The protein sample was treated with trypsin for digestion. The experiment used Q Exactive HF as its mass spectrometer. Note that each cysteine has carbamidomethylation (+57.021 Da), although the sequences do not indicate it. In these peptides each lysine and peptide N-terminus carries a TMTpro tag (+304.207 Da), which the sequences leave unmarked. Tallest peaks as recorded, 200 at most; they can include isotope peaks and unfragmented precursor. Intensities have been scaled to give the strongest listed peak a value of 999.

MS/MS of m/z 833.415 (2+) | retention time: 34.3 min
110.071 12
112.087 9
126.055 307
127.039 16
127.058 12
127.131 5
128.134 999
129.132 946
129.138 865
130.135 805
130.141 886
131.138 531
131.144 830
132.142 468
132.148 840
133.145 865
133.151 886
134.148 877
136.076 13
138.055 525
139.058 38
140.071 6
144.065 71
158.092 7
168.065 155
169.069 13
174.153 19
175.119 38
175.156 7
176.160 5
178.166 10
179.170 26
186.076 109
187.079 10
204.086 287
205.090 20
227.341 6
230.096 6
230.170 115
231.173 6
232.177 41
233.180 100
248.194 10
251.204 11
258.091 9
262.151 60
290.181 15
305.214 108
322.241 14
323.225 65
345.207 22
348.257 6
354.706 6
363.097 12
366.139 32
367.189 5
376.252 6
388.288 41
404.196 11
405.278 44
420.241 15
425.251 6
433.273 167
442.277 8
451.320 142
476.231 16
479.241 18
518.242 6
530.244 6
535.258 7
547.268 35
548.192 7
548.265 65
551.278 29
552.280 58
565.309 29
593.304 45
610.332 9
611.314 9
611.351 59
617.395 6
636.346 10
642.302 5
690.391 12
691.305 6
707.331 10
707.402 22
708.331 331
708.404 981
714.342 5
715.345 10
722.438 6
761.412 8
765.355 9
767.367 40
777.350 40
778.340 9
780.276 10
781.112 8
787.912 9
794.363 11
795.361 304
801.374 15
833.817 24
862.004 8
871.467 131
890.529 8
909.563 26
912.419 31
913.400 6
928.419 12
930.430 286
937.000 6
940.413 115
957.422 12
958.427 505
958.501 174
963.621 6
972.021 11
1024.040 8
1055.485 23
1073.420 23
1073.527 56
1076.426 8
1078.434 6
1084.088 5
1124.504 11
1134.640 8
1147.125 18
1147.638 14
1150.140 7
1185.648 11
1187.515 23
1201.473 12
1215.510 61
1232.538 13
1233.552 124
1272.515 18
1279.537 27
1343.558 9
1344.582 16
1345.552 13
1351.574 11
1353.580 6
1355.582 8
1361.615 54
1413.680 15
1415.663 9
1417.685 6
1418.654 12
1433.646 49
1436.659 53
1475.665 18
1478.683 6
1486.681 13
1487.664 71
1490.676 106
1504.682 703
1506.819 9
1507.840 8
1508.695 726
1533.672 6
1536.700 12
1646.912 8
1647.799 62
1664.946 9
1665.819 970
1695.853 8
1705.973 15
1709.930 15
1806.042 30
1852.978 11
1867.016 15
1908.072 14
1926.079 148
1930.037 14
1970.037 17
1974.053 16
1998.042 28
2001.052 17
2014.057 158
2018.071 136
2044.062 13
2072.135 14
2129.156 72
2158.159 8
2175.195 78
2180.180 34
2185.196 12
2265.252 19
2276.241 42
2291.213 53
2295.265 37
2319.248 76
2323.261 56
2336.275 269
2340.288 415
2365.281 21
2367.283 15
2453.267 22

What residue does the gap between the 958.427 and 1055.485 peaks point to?
It works out to 97.058, which fits proline (P) (residue mass 97.053).

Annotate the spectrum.
127.131 is reporter, 128.134 is reporter, 129.132 is reporter, 129.138 is reporter, 130.135 is reporter, 130.141 is reporter, 131.138 is reporter, 131.144 is reporter, 132.142 is reporter, 132.148 is reporter, 133.145 is reporter, 133.151 is reporter, 134.148 is reporter, 136.076 is immonium Y, 305.214 is cleaved tag, 363.097 is int. CDS, 405.278 is a1, 433.273 is b1, 451.320 is y1, 565.309 is a2, 593.304 is b2, 611.351 is y2, 690.391 is y3-H2O, 691.305 is b3-NH3, 708.331 is b3, 708.404 is y3, 767.367 is a4, 777.350 is b4-H2O, 778.340 is b4-NH3, 795.361 is b4, 871.467 is y4, 930.430 is a5, 940.413 is b5-H2O, 958.427 is b5, 958.501 is y5, 1055.485 is b6, 1073.527 is y6, 1187.515 is a7, 1215.510 is b7, 1233.552 is y7, 1665.819 is precursor

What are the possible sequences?
QCDSYPCK
Certainty: 0.99

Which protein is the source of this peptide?
Neurexin-3 (Nrxn3, Q07310), residues 650 to 657 (shared; other genes: 1).

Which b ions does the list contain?
b1, b2, b3, b4, b5, b6 and b7.

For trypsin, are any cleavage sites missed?
Missed sites: 0.